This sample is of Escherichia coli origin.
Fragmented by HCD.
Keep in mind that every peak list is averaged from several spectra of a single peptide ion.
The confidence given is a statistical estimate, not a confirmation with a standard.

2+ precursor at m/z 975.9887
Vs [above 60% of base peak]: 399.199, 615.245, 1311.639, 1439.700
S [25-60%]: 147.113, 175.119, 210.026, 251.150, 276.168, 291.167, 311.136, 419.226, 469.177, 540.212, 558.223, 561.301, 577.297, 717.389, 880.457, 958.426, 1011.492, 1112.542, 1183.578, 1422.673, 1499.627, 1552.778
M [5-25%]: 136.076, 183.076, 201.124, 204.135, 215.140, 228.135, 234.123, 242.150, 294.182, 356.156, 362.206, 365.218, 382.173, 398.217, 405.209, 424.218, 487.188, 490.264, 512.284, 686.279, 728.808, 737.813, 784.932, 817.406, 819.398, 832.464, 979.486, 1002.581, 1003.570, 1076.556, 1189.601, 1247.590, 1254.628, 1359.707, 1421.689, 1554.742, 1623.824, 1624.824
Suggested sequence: AQQAIQGAATMYGVGVETR
P(correct): 0.99
Close rivals: none
Matched intensity: 48%
Bond coverage: 14 of 18
Protein: p-aminobenzoyl-glutamate hydrolase subunit A (abgA, P77357)
Peak identities:
mz,ion
175.119,y1 +R
276.168,y2 +T
405.209,y3 +E
561.301,y5 +GV
717.389,y7 +GV
880.457,y8 +Y
1011.492,y9 +M
1112.542,y10 +T
1183.578,y11 +A
1254.628,y12 +A
1311.639,y13 +G
1439.700,y14 +Q
1552.778,y15 +I
1623.824,y16 +A
399.199,b4
512.284,b5 +I
1421.689,y14-H2O
1422.673,y14-NH3
183.076,b2-NH3
311.136,b3-NH3
382.173,b4-NH3
242.150,int(IQ)
136.076,immonium Y
1624.824,y16 M+1